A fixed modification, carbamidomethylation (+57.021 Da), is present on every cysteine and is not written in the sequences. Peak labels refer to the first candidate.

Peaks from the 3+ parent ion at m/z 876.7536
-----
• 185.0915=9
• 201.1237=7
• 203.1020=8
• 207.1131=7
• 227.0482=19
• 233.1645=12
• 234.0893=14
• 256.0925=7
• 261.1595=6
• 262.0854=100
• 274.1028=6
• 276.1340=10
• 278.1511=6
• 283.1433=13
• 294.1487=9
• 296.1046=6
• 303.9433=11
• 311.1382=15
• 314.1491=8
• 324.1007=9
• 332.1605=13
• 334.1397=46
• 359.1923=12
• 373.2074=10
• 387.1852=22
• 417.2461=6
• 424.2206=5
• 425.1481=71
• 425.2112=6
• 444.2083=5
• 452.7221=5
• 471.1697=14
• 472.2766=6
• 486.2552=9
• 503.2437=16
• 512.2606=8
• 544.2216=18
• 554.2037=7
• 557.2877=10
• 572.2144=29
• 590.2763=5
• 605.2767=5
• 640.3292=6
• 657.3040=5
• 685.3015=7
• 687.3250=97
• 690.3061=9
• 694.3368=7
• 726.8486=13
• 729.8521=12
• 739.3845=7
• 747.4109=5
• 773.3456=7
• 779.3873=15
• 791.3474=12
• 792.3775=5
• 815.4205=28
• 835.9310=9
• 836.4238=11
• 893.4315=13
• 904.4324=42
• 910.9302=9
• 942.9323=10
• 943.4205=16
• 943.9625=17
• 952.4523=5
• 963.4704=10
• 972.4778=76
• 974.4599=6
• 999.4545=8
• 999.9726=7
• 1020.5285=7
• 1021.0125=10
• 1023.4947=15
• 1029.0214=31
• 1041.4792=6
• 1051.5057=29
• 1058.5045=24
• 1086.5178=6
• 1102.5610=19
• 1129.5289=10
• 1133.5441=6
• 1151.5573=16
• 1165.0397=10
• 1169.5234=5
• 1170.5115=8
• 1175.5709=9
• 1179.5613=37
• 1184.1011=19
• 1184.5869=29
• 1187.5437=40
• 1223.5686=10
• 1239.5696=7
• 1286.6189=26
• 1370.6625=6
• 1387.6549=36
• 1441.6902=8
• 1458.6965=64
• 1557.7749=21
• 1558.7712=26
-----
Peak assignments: {"b2+": 262.09, "y6+": 687.33, "y18++": 972.48, "b3+": 425.15, "y13+": 1458.70, "y10+": 1187.54, "y12+": 1387.65, "y19++": 1029.02, "b4+": 572.21, "y7+": 815.42, "y11+": 1286.62, "y14+ M+1": 1558.77, "y9+": 1058.50, "int. IGTD": 387.19, "y14+": 1557.77, "y20++": 1102.56, "y21++": 1184.10, "a4+": 544.22, "y17++": 943.96, "y4+": 503.24, "int. YF": 311.14, "y14++": 779.39, "a2+": 234.09, "int. CYF": 471.17, "int. YF-CO": 283.14, "y16++": 893.43, "y13++": 729.85, "int. FI-CO": 233.16, "y18-H2O++": 963.47, "b11-H2O+": 1223.57, "y15++": 835.93, "int. CY": 324.10, "y21-NH3++": 1175.57, "int. PS": 185.09, "y10-NH3+": 1170.51, "b13+": 1441.69, "b4-H2O+": 554.20, "y12++": 694.34, "int. TV": 201.12, "b5+": 685.30, "int. GTD-H2O": 256.09, "y9-NH3+": 1041.48, "int. GTD": 274.10, "int. CY-CO": 296.10, "int. FI": 261.16, "a5+": 657.30, "y5+": 590.28, "y10-H2O+": 1169.52, "int. TVEN": 444.21, "int. YFI": 424.22}
Peptide matches:
1) TCYFIGTDIVATVENEKPSPCAR [very strong]
Mods: only the fixed ones; Formula: C113H178N30O38S2; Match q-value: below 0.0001; Protein: Voltage-dependent L-type calcium channel subunit alpha-1S (Cacna1s, Q02789); Organism: Mus musculus; Residues whose order the peaks leave open: T1-C2, N15-E16, P20-R23

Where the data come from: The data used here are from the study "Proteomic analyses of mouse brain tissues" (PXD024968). The sample was obtained from Mus musculus. Proteolysis was carried out with trypsin. Instrument and fragmentation method: Q Exactive HF, HCD.